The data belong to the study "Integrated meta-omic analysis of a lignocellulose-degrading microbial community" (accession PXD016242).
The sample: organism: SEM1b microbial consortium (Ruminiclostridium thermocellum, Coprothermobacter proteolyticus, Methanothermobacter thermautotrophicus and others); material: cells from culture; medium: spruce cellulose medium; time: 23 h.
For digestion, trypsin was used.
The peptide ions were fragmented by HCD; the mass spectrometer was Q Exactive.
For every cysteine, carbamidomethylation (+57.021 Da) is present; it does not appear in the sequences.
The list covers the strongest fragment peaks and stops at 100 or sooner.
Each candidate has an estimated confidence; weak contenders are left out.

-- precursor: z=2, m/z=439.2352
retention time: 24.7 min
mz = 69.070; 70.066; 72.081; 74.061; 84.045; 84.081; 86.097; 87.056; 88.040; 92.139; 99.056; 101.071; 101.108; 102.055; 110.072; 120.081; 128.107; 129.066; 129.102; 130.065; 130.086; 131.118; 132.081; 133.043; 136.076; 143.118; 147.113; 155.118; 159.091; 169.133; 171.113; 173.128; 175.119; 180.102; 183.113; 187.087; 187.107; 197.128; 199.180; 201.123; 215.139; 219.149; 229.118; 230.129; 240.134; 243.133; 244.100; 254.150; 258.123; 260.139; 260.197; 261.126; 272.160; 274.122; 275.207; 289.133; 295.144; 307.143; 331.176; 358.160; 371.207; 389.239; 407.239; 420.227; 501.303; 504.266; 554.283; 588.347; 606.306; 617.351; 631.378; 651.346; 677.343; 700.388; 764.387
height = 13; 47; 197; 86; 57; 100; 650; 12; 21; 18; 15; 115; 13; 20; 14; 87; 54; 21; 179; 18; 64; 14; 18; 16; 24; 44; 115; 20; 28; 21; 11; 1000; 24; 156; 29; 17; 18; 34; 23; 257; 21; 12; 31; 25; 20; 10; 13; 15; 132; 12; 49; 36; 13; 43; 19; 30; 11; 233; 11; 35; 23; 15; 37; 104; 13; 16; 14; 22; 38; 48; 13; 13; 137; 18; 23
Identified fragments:
72.081: imm. V
74.061: a1
84.081: imm. K-NH3
86.097: imm. L/I
101.108: imm. K
129.102: y1-H2O
130.086: y1-NH3
133.043: imm. C(cam)
143.118: int. VA-CO
147.113: y1
159.091: imm. W
171.113: int. VA
173.128: a2
183.113: b2-H2O
201.123: b2
230.129: int. AW-CO
254.150: b3-H2O
258.123: int. AW
272.160: b3
274.122: int. IC
289.133: y2-H2O
295.144: y4-NH3++
307.143: y2
371.207: int. AWI
420.227: y3
606.306: y4
677.343: y5
Candidate sequences:
#1 TVAWICK (confidence 0.98)
Mods: only the fixed ones; Elemental formula: C40H64N10O10S; Theoretical neutral mass: 876.4528 Da; Precursor error: +3.5 ppm; Matched intensity: 72%; Source protein: Asparagine--tRNA ligase (asnS, B5Y849); Residues: 403-409; Measured neutral mass: 876.456 Da